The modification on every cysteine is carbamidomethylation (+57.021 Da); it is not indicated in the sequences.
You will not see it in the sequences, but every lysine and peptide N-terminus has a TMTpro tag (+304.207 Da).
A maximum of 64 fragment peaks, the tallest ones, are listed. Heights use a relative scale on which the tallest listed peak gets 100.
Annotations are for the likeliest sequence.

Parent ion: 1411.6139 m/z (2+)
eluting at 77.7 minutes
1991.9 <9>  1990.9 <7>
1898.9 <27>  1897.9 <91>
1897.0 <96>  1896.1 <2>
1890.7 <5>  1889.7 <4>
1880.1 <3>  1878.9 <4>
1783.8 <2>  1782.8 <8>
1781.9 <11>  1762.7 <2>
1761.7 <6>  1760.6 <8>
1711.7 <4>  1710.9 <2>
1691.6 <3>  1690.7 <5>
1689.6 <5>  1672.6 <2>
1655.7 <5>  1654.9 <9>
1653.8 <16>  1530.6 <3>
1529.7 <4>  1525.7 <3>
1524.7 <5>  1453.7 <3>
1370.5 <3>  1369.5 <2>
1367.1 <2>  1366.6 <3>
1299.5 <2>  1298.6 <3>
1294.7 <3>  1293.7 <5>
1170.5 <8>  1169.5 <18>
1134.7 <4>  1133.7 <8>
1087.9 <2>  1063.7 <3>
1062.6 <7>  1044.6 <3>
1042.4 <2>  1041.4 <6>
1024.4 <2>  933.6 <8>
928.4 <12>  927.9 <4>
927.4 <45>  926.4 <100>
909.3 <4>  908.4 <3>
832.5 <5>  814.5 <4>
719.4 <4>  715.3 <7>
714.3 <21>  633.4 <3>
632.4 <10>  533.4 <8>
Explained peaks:
| m/z | ion |
|---|---|
| 714.3 | y5 |
| 926.4 | y7 |
| 1041.4 | y8 |
| 1169.5 | y10 |
| 1298.6 | y11 |
| 1369.5 | y12 |
| 1529.7 | y13 |
| 1689.6 | y14 |
| 1760.6 | y15 |
| 1889.7 | y16 |
| 1990.9 | y17 |
| 533.4 | b2 |
| 632.4 | b3 |
| 719.4 | b4 |
| 832.5 | b5 |
| 933.6 | b6 |
| 1062.6 | b7 |
| 1133.7 | b8 |
| 1293.7 | b9 |
| 1453.7 | b10 |
| 1524.7 | b11 |
| 1653.8 | b12 |
| 1710.9 | b13 |
| 1781.9 | b14 |
| 1897.0 | b15 |
| 908.4 | y7-H2O |
| 909.3 | y7-NH3 |
| 1024.4 | y8-NH3 |
| 1672.6 | y14-NH3 |
| 814.5 | b5-H2O |
| 1044.6 | b7-H2O |
| 1878.9 | b15-H2O |
| 633.4 | b3 M+1 |
| 715.3 | y5 M+1 |
| 927.4 | y7 M+1 |
| 1042.4 | y8 M+1 |
| 1063.7 | b7 M+1 |
| 1134.7 | b8 M+1 |
| 1170.5 | y10 M+1 |
| 1294.7 | b9 M+1 |
| 1299.5 | y11 M+1 |
| 1525.7 | b11 M+1 |
| 1530.6 | y13 M+1 |
| 1654.9 | b12 M+1 |
| 1690.7 | y14 M+1 |
| 1761.7 | y15 M+1 |
| 1782.8 | b14 M+1 |
| 1880.1 | b15-H2O M+1 |
| 1890.7 | y16 M+1 |
| 1897.9 | b15 M+1 |
| 1991.9 | y17 M+1 |
Candidate: EVVSLTEACCAEGADPDCYDTR
Assignment confidence: near certain, 99%
Mods: only the fixed ones | Calculated mass: 2821.2166 Da | Share of listed intensity explained: 90% | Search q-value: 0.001 | Residues the ladder does not order: E1-V2, P16-D17, C18-R22

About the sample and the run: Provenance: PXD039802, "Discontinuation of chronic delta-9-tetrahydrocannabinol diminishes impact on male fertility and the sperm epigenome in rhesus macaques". Organism of origin: Macaca mulatta. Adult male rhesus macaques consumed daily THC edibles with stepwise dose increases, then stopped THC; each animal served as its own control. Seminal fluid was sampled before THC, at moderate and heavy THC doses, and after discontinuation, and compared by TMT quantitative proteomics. Seminal fluid proteins digested on S-Trap micro with trypsin, labelled with TMTpro 18-plex in two plexes with pooled references; 2D reversed-phase fractionation (20 fractions), 140-min LC, Orbitrap Fusion SPS-MS3. The sample: run type: fraction series; material: seminal fluid; mixed conditions: pre-THC, moderate THC, heavy THC and post-discontinuation samples plus pooled reference. The sample was digested using trypsin. The experiment used Orbitrap Fusion as its mass spectrometer. Fragment tolerance: 0.5 m/z.